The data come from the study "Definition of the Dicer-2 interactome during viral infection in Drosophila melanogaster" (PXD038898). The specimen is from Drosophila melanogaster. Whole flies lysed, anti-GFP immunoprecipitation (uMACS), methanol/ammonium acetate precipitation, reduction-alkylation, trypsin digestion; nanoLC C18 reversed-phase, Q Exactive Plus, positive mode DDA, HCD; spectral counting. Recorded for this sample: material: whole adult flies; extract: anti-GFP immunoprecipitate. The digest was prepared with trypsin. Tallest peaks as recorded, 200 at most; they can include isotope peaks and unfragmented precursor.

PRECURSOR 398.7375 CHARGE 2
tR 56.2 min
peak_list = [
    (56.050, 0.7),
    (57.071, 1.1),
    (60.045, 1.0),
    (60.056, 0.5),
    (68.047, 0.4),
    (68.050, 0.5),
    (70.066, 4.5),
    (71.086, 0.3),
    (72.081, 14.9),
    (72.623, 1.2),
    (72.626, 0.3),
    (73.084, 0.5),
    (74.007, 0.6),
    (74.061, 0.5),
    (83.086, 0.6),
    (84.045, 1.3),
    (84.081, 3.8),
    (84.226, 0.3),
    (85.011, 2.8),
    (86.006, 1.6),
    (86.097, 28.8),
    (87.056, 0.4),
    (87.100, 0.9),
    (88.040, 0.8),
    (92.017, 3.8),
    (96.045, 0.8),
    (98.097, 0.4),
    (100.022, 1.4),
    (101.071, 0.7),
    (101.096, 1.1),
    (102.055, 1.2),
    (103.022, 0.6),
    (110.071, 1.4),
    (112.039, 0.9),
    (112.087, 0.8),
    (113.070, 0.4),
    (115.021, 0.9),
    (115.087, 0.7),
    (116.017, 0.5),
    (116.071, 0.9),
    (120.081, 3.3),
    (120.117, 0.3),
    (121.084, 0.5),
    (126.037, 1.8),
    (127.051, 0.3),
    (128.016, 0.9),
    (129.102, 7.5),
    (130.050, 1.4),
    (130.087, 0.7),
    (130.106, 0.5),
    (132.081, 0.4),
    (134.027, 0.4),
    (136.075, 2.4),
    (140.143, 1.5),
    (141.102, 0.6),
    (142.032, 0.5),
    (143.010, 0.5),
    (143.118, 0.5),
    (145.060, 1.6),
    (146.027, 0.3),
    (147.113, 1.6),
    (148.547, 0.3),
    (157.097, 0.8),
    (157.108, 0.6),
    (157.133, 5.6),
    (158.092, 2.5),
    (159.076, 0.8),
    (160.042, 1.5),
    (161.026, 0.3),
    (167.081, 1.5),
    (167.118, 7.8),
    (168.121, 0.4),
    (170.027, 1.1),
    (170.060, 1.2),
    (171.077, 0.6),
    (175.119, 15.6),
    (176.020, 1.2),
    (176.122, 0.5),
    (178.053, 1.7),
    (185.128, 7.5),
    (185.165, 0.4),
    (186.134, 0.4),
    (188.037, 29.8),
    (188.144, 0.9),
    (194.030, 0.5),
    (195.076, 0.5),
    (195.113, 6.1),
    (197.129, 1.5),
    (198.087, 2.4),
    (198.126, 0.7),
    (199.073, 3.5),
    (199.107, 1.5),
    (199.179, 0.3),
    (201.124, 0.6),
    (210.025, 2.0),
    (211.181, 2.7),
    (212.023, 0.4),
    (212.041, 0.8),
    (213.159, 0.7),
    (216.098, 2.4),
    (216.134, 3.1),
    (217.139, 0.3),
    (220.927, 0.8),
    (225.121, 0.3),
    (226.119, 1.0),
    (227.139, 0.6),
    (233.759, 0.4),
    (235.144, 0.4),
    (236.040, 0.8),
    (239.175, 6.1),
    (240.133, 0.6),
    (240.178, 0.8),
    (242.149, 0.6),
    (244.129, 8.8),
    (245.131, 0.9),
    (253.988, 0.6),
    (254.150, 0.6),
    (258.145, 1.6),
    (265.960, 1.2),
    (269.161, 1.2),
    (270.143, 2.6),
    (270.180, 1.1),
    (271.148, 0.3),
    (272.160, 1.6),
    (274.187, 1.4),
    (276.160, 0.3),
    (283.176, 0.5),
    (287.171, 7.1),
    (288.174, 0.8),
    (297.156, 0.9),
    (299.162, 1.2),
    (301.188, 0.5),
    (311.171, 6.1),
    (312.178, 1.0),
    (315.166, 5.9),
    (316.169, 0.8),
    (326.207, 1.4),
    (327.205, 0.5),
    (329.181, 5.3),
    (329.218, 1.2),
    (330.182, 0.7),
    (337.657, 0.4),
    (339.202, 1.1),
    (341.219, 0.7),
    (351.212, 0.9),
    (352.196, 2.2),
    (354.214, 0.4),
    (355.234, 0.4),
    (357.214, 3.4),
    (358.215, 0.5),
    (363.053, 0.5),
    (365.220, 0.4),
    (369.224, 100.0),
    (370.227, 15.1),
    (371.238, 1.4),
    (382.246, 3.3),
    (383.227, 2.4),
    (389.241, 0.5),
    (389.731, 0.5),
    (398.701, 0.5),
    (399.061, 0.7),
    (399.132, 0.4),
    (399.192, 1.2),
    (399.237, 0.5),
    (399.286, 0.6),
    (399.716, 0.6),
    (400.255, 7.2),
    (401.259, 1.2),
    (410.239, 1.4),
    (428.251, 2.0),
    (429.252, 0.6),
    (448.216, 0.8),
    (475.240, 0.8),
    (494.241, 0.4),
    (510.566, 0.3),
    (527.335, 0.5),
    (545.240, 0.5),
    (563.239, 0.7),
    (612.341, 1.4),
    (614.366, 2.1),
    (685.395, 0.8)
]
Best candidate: SAAVVPPR - 0.55 / something else - 0.45
Peak labels: a_1 60.045, Imm-P 70.066, Imm-V 72.081, Imm-V M+1 73.084, Imm-R-NH3 112.087, y_1-H2O 157.108, y_1-NH3 158.092, b_2 159.076, internal PP-CO 167.118, internal PP-CO M+1 168.121, y_1 175.119, y_1 M+1 176.122, internal PP 195.113, internal VP 197.129, internal AAV 242.149, internal AVV 270.180, a_4 301.188, b_4-H2O 311.171, b_4-H2O M+1 312.178, b_4 329.181, b_4 M+1 330.182, internal AAVV 341.219, y_3-H2O 351.212, y_3-NH3 352.196, y_3 369.224, y_3 M+1 370.227, precursor-H2O++ 389.731, a_5 400.255, a_5 M+1 401.259, b_5-H2O 410.239, b_5 428.251, b_5 M+1 429.252